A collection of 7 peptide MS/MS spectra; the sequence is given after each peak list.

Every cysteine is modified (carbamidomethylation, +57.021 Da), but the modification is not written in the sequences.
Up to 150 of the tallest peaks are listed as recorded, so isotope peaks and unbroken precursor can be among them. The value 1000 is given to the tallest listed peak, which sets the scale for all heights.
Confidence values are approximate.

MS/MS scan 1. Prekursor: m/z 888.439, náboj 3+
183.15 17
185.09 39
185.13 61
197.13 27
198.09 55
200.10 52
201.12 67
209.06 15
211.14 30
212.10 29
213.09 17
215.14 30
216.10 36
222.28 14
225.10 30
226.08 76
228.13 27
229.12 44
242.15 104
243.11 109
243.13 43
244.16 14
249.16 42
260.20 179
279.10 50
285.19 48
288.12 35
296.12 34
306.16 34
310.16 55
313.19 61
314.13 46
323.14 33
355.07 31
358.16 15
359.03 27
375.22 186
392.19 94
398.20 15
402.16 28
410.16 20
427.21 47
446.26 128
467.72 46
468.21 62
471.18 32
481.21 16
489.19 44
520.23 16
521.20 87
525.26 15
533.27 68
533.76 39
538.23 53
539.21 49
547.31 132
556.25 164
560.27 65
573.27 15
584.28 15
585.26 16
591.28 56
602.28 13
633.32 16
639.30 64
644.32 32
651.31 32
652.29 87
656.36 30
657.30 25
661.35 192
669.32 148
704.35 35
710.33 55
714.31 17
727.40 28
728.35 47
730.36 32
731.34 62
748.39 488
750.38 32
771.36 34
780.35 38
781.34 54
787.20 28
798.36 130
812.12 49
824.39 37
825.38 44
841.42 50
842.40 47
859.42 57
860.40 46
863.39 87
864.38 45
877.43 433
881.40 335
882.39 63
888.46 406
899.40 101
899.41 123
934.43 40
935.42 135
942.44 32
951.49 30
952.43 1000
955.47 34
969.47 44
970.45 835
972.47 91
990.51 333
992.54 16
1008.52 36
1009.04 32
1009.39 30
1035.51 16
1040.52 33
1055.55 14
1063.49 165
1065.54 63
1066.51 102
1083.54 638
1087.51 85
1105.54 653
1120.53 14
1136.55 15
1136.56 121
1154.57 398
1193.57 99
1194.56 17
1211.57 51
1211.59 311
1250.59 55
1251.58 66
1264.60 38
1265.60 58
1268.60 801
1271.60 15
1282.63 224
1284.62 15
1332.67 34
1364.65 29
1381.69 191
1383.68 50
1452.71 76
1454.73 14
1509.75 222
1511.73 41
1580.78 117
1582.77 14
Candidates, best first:
1. QNPSELETAIAGALYDLESNTADLK: secure
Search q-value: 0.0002 | Neutral mass: 2662.295 Da | Stretches of unproven order: Q1-N2, P3-L6, L24-K25
Marked peaks: int. PS (185.09) | int. AI (185.13) | int. NT-18 (198.09) | int. AGA (200.10) | int. DL-28 (201.12) | int. NP (212.10) | int. EL-28 (215.14) | int. NT (216.10) | b2-18 (225.10) | b2-17 (226.08) | int. DL (229.12) | int. IAG (242.15) | b2 (243.11) | int. EL (243.13) | y2 (260.20) | int. YD (279.10) | int. TAD (288.12) | int. PSE-18 (296.12) | int. AIAG (313.19) | int. PSE (314.13) | b3-17 (323.14) | int. DLE (358.16) | y3 (375.22) | int. NTAD (402.16) | b4-17 (410.16) | y4 (446.26) | b5-17 (539.21) | y5 (547.31) | y6-17 (644.32) | b6-18 (651.31) | b6-17 (652.29) | y6 (661.35) | b6 (669.32) | y7 (748.39) | b7-18 (780.35) | b7-17 (781.34) | b7 (798.36) | y8-18 (859.42) | y8-17 (860.40) | y8 (877.43) | b8-18 (881.40) | b8-17 (882.39) | b8 (899.41) | b9-18 (952.43) | b9 (970.45) | y9 (990.51) | b10-17 (1066.51) | b10 (1083.54) | y10 (1105.54) | b11-18 (1136.56) | b11 (1154.57) | b12-18 (1193.57) | b12 (1211.59) | y11-18 (1250.59) | y11-17 (1251.58) | b13-17 (1265.60) | y11 (1268.60) | b13 (1282.63) | y12-17 (1364.65) | y12 (1381.69) | y14 (1509.75) | y15 (1580.78)

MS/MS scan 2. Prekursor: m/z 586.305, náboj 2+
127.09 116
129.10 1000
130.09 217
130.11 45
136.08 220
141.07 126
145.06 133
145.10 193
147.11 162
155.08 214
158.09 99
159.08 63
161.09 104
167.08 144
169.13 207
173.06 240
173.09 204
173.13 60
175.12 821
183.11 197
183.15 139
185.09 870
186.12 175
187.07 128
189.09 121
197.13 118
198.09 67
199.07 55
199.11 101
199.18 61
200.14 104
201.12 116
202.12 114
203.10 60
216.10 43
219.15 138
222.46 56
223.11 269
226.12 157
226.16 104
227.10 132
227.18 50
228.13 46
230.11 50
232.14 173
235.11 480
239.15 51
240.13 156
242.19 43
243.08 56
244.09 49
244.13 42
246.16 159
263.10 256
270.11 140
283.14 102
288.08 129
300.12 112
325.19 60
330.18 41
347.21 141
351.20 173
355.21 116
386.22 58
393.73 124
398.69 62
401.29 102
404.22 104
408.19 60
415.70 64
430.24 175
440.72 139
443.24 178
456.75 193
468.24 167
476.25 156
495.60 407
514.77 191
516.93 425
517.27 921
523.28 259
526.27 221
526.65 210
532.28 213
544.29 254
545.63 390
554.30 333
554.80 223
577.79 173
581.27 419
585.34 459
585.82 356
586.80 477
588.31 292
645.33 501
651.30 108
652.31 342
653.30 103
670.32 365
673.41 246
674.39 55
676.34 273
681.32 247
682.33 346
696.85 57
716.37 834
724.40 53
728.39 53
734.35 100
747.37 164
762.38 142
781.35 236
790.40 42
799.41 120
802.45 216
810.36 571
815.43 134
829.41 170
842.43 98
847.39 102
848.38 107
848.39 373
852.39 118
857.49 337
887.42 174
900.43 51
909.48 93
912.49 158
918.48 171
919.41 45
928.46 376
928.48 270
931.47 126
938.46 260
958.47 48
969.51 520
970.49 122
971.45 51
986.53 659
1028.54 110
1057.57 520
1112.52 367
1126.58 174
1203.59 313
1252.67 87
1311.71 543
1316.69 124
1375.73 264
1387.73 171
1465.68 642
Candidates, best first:
1. TTGPVATTGGPGR: secure
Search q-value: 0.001 | Neutral mass: 1170.595 Da | Stretches of unproven order: G10-P11
Marked peaks: y1-17 (158.09) | y1 (175.12) | b2-18 (185.09) | b2 (203.10) | y2 (232.14) | y4 (386.22) | y5 (443.24) | y10^2+ (456.75) | y11-18^2+ (476.25) | y6-18 (526.27) | y6 (544.29) | precursor-17^2+ (577.79) | y7 (645.33) | y8 (716.37) | y9 (815.43) | y10 (912.49) | y11 (969.51)

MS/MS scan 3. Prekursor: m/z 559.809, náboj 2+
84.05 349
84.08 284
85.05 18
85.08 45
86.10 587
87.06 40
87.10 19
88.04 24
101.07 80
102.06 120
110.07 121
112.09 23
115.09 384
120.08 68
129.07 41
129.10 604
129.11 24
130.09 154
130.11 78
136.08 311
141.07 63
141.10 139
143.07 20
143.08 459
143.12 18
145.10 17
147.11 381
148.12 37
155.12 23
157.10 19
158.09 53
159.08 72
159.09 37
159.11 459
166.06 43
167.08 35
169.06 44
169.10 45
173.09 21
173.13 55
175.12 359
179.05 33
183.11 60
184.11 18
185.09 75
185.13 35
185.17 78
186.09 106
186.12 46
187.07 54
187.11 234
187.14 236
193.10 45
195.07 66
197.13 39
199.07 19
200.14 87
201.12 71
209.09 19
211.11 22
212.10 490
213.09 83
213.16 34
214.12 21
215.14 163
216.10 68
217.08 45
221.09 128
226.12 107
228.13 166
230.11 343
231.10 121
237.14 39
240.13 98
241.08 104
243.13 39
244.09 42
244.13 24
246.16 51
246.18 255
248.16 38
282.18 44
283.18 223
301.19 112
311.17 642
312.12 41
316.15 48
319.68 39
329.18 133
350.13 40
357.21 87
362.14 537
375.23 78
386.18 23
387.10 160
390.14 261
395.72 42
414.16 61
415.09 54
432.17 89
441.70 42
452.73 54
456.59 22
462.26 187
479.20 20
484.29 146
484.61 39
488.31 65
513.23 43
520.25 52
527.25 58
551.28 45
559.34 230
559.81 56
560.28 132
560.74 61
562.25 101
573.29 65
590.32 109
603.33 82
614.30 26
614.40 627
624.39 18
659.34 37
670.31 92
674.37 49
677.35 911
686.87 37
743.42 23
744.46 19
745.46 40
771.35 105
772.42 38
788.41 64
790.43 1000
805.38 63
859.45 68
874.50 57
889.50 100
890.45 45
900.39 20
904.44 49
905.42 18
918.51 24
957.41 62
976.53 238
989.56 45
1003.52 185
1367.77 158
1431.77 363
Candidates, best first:
1. AASVISQSEVK: secure
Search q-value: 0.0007 | Neutral mass: 1117.603 Da | Stretches of unproven order: none
Marked peaks: E-18 immonium (84.05) | K-17 immonium (84.08) | E-18 immonium iso1 (85.05) | K-17 immonium iso1 (85.08) | L/I immonium (86.10) | L/I immonium iso1 (87.10) | Q immonium (101.07) | E immonium (102.06) | a2 (115.09) | y1-18 (129.10) | y1-17 (130.09) | y1-18 iso1 (130.11) | b2 (143.08) | y1 (147.11) | y1 iso1 (148.12) | b3-18 (212.10) | b3 (230.11) | y2 (246.18) | a4 (301.19) | b4-18 (311.17) | int. SEV (316.15) | b4 (329.18) | y3-18 (357.21) | y3 (375.23) | y7^2+ (395.72) | int. SQSE (432.17) | y4 (462.26) | precursor^2+ (559.81) | y5-17 (573.29) | y5 (590.32) | y6-18 (659.34) | y6 (677.35) | y7-18 (772.42) | y7 (790.43) | y8 (889.50) | y9 (976.53)

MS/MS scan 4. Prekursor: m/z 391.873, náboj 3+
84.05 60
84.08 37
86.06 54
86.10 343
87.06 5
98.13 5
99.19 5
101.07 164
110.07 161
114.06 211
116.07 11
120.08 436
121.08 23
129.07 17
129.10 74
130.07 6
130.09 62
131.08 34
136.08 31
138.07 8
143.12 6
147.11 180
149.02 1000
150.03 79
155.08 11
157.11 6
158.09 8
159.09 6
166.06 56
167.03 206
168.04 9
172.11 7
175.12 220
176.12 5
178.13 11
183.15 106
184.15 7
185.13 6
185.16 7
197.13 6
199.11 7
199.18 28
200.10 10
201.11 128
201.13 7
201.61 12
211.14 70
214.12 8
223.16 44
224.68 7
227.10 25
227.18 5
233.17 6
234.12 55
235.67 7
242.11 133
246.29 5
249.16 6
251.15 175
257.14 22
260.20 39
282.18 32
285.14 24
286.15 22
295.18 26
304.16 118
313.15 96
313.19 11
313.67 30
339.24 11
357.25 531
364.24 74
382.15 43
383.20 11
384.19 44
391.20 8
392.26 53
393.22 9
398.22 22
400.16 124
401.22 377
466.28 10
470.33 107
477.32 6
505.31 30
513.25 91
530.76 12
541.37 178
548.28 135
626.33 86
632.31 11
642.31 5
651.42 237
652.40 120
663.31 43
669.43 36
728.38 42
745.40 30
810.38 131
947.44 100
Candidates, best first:
1. ILHFDFPER: secure
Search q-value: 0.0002 | Neutral mass: 1172.597 Da | Stretches of unproven order: none
Marked peaks: E-18 immonium (84.05) | L/I immonium (86.10) | H immonium (110.07) | F immonium (120.08) | F immonium iso1 (121.08) | y1-18 (157.11) | y1-17 (158.09) | y1 (175.12) | y1 iso1 (176.12) | a2 (199.18) | y3^2+ (201.11) | y3^2+ iso1 (201.61) | b2 (227.18) | y2-18 (286.15) | y2 (304.16) | b5^2+ (313.67) | b3 (364.24) | y3-18 (383.20) | y3-17 (384.19) | int. LHF (398.22) | int. HFD (400.16) | y3 (401.22) | int. LHFD (513.25) | y8^2+ (530.76) | y4 (548.28) | b5 (626.33) | y5 (663.31) | y6 (810.38) | y7 (947.44)

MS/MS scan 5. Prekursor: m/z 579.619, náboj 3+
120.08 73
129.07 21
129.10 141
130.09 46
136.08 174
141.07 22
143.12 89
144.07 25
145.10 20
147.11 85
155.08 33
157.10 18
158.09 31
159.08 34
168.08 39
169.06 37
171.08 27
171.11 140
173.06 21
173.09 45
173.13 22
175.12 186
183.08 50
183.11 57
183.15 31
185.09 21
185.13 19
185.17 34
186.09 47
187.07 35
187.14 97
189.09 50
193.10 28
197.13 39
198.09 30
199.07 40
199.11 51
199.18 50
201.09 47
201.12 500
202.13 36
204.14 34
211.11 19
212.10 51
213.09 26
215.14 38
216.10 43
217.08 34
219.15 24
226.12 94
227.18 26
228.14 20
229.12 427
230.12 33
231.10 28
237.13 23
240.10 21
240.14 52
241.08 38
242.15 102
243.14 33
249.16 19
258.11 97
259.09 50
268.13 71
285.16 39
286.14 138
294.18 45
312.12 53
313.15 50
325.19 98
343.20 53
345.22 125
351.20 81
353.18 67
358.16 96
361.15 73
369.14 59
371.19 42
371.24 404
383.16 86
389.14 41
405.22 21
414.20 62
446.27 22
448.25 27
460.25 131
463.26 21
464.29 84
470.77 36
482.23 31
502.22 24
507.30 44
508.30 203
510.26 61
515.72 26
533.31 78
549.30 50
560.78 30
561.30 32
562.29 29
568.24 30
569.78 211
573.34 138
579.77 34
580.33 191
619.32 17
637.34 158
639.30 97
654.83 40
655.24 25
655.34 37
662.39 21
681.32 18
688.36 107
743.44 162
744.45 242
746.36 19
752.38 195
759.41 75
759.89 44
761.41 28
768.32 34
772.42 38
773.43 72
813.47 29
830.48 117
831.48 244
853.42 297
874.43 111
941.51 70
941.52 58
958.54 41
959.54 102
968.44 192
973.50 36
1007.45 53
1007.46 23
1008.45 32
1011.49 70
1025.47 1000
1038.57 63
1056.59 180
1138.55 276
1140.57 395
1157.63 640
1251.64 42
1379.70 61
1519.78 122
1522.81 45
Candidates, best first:
1. VEEAGLLGDTDEHPVR: secure
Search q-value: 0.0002 | Neutral mass: 1735.835 Da | Stretches of unproven order: V1-E2, T10-D11, P14-V15
Marked peaks: y1-17 (158.09) | y1 (175.12) | a2 (201.12) | a2 iso1 (202.13) | b2-18 (211.11) | b2 (229.12) | b2 iso1 (230.12) | int. EAG-18 (240.10) | int. AGL (242.15) | int. EAG (258.11) | int. LGD (286.14) | b3 (358.16) | int. EAGL (371.19) | y3 (371.24) | y4 (508.30) | y10-18^2+ (560.78) | y10^2+ (569.78) | y5 (637.34) | y12^2+ (654.83) | y14-17^2+ (746.36) | y7 (853.42) | y8 (968.44) | y9-18 (1007.45) | y9-18 iso1 (1008.45) | y9 (1025.47) | y10 (1138.55) | y11 (1251.64) | y13 (1379.70)

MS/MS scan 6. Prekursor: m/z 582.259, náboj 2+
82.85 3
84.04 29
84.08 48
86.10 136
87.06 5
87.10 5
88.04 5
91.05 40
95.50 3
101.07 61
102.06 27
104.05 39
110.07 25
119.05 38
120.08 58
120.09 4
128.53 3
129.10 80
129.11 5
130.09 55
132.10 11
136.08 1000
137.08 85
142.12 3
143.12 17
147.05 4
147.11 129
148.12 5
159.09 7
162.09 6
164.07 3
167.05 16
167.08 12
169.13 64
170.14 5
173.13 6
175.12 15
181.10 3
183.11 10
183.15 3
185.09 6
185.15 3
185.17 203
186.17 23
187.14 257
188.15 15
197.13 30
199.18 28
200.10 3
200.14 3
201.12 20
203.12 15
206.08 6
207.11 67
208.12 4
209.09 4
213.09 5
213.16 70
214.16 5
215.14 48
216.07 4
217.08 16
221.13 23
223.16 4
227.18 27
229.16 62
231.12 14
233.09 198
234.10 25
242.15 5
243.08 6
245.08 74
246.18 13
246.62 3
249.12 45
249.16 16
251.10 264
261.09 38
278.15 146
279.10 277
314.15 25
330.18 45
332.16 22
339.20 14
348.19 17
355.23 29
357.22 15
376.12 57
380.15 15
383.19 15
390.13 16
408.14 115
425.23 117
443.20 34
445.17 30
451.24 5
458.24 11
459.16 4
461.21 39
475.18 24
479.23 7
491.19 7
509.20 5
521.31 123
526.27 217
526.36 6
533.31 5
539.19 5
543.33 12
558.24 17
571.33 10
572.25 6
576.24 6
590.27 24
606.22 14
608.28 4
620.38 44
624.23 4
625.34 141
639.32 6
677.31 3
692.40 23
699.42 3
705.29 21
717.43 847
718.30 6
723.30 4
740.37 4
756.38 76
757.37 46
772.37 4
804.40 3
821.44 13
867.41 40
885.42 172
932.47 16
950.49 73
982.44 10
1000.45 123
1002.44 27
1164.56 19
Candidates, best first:
1. YDEMVTFMK: secure
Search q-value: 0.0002 | Neutral mass: 1162.503 Da | Stretches of unproven order: none
Marked peaks: E-18 immonium (84.04) | K-17 immonium (84.08) | D immonium (88.04) | E immonium (102.06) | M immonium (104.05) | F immonium (120.08) | y1-18 (129.10) | y1-17 (130.09) | Y immonium (136.08) | Y immonium iso1 (137.08) | y1 (147.11) | y1 iso1 (148.12) | int. VT-28 (173.13) | int. VT-18 (183.11) | int. VT (201.12) | int. MV-28 (203.12) | int. DE-28 (217.08) | int. TF-28 (221.13) | int. MV (231.12) | int. DE (245.08) | int. TF (249.12) | a2 (251.10) | b2-18 (261.09) | y2 (278.15) | b2 (279.10) | int. MVT-18 (314.15) | int. VTF-18 (330.18) | int. MVT (332.16) | int. VTF (348.19) | int. DEM (376.12) | b3-18 (390.13) | b3 (408.14) | y3 (425.23) | int. DEMV (475.18) | int. MVTF (479.23) | y4 (526.27) | b4 (539.19) | y5 (625.34) | y6 (756.38) | y7-18 (867.41) | y7 (885.42) | y8-18 (982.44) | y8 (1000.45)

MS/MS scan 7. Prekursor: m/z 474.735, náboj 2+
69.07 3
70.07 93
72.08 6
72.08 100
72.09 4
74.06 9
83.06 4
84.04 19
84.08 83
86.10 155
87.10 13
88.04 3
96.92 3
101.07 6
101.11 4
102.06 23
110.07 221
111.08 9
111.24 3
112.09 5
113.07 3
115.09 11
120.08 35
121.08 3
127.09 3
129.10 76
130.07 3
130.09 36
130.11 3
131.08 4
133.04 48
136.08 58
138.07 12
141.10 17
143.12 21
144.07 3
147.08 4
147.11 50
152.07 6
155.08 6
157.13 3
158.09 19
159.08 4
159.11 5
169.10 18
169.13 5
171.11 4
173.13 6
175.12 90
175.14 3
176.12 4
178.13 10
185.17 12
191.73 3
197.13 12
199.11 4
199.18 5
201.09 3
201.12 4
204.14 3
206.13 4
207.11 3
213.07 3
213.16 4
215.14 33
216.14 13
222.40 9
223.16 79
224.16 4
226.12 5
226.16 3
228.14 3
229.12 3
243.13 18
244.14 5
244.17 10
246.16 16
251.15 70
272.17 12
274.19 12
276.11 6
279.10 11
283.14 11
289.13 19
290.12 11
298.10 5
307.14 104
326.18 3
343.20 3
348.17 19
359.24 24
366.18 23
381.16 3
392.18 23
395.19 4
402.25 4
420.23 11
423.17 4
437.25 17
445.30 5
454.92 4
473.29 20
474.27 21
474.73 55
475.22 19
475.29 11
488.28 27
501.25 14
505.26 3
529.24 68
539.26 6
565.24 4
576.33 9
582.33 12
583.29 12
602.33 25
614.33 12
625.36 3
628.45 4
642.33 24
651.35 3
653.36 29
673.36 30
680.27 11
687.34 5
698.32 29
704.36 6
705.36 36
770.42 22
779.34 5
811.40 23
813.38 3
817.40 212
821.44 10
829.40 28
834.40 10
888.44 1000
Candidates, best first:
1. HLDYICK: secure
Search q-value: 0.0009 | Neutral mass: 947.455 Da | Stretches of unproven order: none
Marked peaks: K-17 immonium (84.08) | L/I immonium (86.10) | L/I immonium iso1 (87.10) | D immonium (88.04) | K immonium (101.11) | H immonium (110.07) | H immonium iso1 (111.08) | y1-18 (129.10) | y1-17 (130.09) | y1-18 iso1 (130.11) | C(cam) immonium (133.04) | Y immonium (136.08) | y1 (147.11) | a2 (223.16) | a2 iso1 (224.16) | b2 (251.15) | y2-18 (289.13) | y2-17 (290.12) | y2 (307.14) | b3-18 (348.17) | b3 (366.18) | int. LDY (392.18) | y3 (420.23) | precursor^2+ (474.73) | a4 (501.25) | int. LDYI (505.26) | b4 (529.24) | y4 (583.29) | a5 (614.33) | b5 (642.33) | y5 (698.32) | y6 (811.40)

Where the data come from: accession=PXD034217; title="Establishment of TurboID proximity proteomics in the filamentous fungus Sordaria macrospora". Source species: Sordaria macrospora. Protein cleavage by trypsin. The measurements were made on Q Exactive HF. Charge deconvolution was applied to those fragments whose charge was readable.